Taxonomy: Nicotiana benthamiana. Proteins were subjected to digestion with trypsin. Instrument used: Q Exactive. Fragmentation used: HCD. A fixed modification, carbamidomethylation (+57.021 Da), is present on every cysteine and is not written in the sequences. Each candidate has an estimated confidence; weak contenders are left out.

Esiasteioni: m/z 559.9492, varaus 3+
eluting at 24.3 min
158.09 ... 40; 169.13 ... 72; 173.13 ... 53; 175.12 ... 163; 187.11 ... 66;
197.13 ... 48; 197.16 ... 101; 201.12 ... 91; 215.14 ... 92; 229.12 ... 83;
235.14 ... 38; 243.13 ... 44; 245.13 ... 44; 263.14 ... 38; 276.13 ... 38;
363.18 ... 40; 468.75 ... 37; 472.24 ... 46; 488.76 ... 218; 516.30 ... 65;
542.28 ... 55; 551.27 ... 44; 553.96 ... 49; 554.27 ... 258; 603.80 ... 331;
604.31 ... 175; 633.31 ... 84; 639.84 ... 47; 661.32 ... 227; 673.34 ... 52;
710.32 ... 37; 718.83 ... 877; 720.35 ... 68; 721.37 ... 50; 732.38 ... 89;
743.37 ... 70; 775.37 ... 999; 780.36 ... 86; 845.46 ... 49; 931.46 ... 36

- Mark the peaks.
  175.12: y1, 673.34: y5, 488.76: y7++, 603.80: y9++, 661.32: y10++, 718.83: y11++, 775.37: y12++, 472.24: b4, 158.09: y1-NH3, 710.32: y11-NH3++, 551.27: b9-H2O++, 743.37: b12-H2O++, 554.27: p-NH3+++, 201.12: int. LD-CO, 229.12: int. LD

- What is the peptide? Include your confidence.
  KLDDTEFRNPWTR - secure, 99%

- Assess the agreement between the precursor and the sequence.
  Using the theoretical m/z of 559.9496, one obtains an error of -0.8 ppm.

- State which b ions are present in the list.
  b4.

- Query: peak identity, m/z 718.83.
  Peak m/z 718.83 -> y11++: the last 11 residues (DDTEFRNPWTR), charge 2+.

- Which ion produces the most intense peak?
  m/z 775.37: y12++, the last 12 residues (LDDTEFRNPWTR), charge 2+.